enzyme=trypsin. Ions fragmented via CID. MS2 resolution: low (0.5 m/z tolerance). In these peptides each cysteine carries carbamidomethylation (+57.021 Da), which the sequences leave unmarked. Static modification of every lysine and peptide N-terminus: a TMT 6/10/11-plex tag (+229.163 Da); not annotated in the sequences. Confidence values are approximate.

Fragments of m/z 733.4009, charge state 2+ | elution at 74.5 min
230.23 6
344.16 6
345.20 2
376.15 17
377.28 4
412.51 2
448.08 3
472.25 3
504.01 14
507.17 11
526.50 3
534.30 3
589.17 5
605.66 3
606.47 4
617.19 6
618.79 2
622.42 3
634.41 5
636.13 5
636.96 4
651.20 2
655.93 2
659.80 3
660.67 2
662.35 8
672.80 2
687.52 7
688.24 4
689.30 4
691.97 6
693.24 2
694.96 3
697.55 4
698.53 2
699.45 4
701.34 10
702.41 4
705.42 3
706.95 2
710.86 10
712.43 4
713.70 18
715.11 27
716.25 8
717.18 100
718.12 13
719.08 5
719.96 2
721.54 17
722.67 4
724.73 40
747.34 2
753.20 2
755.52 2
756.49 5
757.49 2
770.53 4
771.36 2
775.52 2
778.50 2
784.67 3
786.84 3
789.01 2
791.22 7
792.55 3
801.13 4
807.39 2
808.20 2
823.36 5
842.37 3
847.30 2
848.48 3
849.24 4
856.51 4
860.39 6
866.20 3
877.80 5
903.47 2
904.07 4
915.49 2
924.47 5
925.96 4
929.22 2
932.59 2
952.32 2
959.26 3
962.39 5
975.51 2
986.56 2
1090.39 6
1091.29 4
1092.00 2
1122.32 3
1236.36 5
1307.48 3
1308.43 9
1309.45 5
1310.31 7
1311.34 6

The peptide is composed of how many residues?
A total of 8 residues.

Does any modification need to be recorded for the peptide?
None to report.

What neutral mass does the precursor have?
1464.787 Da [(m/z − 1.00728) × 2].

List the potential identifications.
NCIDQVMK
Confidence: 95%

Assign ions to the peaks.
376.15 y1, 507.17 y2, 962.39 y6, 344.16 b1, 504.01 b2, 617.19 b3, 860.39 b5, 1090.39 b7, 715.11 b4-NH3, 842.37 b5-H2O, 724.73 p-H2O^2+, 377.28 y1 M+1, 716.25 b4-NH3 M+1, 1091.29 b7 M+1

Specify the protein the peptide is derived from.
Tetratricopeptide repeat protein 27 (TTC27, Q6P3X3, Homo sapiens), residues 209 to 216 (not unique: other genes encoding it, 1).

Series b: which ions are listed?
b1, b2, b3, b5 and b7.